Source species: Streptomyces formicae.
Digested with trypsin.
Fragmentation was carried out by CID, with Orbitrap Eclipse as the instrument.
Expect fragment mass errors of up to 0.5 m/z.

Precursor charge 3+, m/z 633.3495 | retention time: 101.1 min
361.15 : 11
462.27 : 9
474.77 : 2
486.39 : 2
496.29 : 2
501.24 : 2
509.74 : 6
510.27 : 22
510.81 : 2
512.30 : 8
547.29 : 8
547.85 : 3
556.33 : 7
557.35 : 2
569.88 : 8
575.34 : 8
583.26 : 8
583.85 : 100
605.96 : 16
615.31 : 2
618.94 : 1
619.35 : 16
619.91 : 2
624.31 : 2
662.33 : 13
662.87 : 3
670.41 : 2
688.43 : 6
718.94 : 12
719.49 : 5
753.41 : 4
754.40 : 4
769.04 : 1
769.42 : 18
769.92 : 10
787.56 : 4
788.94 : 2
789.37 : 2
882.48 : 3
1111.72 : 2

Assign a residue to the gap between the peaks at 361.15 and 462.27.
Between the peaks lies a gap of 101.12, matching threonine (T), for which the residue mass is 101.05.

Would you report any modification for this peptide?
Yes, this peptide has a TMTpro tag on the N-terminus.

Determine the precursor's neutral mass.
First m/z − 1.00728, then × 3: 1897.027 Da.

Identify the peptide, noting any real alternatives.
{"[TMTpro]-LWQDTYVLLTGER": 0.99}

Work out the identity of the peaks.
y3 at 361.15 | y4 at 462.27 | y5 at 575.34 | y6 at 688.43 | y7 at 787.56 | y10++ at 583.85 | b6++ at 556.33 | b7++ at 605.96 | b8++ at 662.33 | b9++ at 718.94 | b10++ at 769.42 | b6-H2O++ at 547.29 | b11-H2O++ at 788.94

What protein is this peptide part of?
Monooxygenase (KY5_6676, A0A291QJQ1), residues 450 to 462.